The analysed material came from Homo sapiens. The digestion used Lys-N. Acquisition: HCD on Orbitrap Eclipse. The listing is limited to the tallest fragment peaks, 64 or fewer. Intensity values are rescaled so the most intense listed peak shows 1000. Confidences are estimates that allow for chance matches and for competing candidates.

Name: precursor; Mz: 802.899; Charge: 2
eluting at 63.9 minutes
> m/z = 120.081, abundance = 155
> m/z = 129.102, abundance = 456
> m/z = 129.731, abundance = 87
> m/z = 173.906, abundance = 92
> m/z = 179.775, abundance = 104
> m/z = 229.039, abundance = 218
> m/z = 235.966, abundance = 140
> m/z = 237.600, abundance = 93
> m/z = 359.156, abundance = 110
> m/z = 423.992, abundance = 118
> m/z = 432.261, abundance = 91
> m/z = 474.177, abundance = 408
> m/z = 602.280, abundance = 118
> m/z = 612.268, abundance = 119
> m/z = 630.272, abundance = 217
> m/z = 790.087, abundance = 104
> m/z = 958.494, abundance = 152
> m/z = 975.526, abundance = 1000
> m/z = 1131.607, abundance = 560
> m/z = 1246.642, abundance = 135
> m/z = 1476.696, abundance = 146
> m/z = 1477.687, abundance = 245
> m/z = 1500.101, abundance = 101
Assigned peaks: 975.53 = y8 | 1131.61 = y10 | 474.18 = b4 | 1477.69 = y13+i | 630.27 = b6 | 120.08 = imm(F) | 958.49 = y8-NH3 | 1476.70 = y13 | 1246.64 = y11 | 612.27 = b6-H2O | 602.28 = a6 | 359.16 = b3
Shortlist:
1) KDDN[+0.9840]GVPFVRTIQD (highly likely)
PTMs: deamidation on N4
Molecular formula: C69H109N19O25
Calculated monoisotopic mass: 1603.7842 Da
Explained intensity: 68%
Bonds covered: 4 of 13
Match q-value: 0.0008
Species: Homo sapiens
Measured neutral mass: 1603.783 Da
Stretches of unproven order: G5-V6, P7-D14